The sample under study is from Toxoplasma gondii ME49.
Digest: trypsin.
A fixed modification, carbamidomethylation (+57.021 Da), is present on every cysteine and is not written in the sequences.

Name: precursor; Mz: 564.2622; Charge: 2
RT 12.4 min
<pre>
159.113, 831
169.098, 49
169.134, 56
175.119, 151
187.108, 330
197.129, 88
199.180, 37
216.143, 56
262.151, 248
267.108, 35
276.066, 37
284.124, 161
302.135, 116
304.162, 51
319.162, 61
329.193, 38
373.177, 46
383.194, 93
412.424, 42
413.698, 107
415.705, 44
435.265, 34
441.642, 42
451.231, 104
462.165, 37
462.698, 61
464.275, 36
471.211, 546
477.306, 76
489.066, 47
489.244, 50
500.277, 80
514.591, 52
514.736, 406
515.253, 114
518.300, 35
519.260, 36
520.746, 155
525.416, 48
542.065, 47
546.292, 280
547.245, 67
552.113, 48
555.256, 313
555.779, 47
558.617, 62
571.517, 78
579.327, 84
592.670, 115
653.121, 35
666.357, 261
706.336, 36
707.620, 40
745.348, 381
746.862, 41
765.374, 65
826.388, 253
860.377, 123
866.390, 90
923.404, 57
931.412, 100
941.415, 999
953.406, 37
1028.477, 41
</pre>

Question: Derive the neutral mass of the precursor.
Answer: The expression (m/z − 1.00728) × 2 evaluates to 1126.510 Da.

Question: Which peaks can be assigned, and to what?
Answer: {"y1": 175.119, "y2": 304.162, "y3": 451.231, "y4": 579.327, "y5": 666.357, "y6": 826.388, "y6 2+": 413.698, "y7": 941.415, "y7 2+": 471.211, "y8 2+": 520.746, "b2": 187.108, "b3": 302.135, "b4": 462.165, "b8": 953.406, "y7-H2O": 923.404, "y7-NH3 2+": 462.698, "b2-H2O": 169.098, "b3-H2O": 284.124, "a2": 159.113, "p-H2O 2+": 555.256, "internal DC": 276.066}

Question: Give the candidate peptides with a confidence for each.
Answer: SVDCSKFER [0.99]
Looks chimeric with: VPADPSSPDSR [z=2] - b2 197.129, y2 262.151, b4 383.194, y7 745.348, y8 860.377, b9 866.390, y9 931.412